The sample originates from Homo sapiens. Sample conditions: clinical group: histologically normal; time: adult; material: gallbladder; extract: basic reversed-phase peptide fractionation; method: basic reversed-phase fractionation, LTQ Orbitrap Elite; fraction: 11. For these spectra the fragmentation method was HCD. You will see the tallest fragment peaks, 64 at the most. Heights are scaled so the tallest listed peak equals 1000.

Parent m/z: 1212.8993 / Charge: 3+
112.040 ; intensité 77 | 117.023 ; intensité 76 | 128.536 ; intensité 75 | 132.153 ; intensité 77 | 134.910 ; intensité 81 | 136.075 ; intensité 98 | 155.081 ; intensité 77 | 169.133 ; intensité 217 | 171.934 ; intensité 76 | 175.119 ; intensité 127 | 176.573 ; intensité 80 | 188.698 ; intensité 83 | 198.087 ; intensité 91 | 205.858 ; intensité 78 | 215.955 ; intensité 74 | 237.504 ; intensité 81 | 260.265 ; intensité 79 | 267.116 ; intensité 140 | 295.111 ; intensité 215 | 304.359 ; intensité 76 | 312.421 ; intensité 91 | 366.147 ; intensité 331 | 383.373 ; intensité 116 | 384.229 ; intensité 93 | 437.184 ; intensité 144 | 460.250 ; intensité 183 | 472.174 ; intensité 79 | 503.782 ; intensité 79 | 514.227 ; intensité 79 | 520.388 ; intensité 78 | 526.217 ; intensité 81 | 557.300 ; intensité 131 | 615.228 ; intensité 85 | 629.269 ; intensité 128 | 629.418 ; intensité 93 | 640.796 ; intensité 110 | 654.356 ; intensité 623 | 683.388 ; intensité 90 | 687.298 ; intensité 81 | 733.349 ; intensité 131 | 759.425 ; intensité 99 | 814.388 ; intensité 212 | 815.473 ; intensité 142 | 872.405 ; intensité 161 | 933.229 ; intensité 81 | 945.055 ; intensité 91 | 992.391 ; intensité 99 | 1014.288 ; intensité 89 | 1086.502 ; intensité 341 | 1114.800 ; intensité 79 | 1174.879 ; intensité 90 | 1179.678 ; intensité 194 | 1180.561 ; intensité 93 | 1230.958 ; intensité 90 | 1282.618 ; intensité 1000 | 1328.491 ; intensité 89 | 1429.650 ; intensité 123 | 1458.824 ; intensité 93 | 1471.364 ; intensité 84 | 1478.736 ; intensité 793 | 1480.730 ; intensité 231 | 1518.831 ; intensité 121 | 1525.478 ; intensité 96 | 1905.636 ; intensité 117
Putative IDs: {"YMAAPSSGQIYGSGPQGYNTQPVPVSGQC(+57.02)PPPSTR": "90%"}
Modifications: carbamidomethylation on C29
Chemical formula: C157H238N44O52S2
Calculated mass: 3635.6773 Da
Protein's organism: Homo sapiens
Precursor neutral mass: 3635.676 Da
Residues whose order the peaks leave open: Y1-M2, P5-Q21, P22-V23, P24-V25, S26-Q28, P32-T34
Identified fragments:
136.075,imm Y
155.081,internal GP
175.119,y1
267.116,a2
295.111,b2
366.147,b3
437.184,b4
460.250,y4
557.300,y5
629.269,internal PVSGQC(+57.02)
654.356,y6
814.388,y7
1086.502,y10
1282.618,y12
1478.736,y14